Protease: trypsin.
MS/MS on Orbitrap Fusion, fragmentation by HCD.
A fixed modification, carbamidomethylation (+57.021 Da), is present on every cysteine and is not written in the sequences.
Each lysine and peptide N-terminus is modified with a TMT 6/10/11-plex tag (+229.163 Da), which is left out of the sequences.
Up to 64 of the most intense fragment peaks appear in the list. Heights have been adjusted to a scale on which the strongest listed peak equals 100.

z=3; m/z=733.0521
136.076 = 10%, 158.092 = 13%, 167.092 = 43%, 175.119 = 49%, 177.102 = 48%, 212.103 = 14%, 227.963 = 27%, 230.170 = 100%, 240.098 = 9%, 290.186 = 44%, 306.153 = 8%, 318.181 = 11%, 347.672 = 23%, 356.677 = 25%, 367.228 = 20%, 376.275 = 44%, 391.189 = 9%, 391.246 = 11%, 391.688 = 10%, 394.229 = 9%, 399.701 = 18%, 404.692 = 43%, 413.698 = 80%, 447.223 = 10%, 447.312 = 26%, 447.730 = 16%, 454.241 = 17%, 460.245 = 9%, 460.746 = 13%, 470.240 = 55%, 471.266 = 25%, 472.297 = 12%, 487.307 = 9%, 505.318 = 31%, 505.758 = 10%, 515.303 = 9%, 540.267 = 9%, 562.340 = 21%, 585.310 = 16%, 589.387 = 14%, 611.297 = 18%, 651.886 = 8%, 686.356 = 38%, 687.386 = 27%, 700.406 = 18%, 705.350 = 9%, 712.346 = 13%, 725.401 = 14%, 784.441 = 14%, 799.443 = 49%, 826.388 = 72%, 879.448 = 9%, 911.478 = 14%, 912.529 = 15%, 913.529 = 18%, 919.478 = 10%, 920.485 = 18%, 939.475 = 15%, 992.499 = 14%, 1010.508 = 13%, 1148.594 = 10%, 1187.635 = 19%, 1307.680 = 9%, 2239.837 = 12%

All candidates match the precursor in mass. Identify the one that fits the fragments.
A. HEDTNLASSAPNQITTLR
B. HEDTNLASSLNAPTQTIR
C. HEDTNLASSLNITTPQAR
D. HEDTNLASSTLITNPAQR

Answer: D

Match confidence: 0.99
Identified fragments: 230.170 -> tag ion; 413.698 -> b5(2+); 826.388 -> b5; 470.240 -> b6(2+); 175.119 -> y1; 799.443 -> y7; 404.692 -> b5-H2O(2+); 686.356 -> y6; 471.266 -> y4; 356.677 -> b4(2+); 347.672 -> b4-H2O(2+); 367.228 -> b1; 1187.635 -> y11; 611.297 -> b3; 454.241 -> y4-NH3; 585.310 -> y5; 939.475 -> b6; 912.529 -> y8; 911.478 -> a6; 212.103 -> internal NP; 992.499 -> b7-H2O; 1010.508 -> b7; 158.092 -> y1-NH3; 712.346 -> b4; 505.758 -> b7(2+); 540.267 -> b8-H2O(2+); 306.153 -> b3(2+)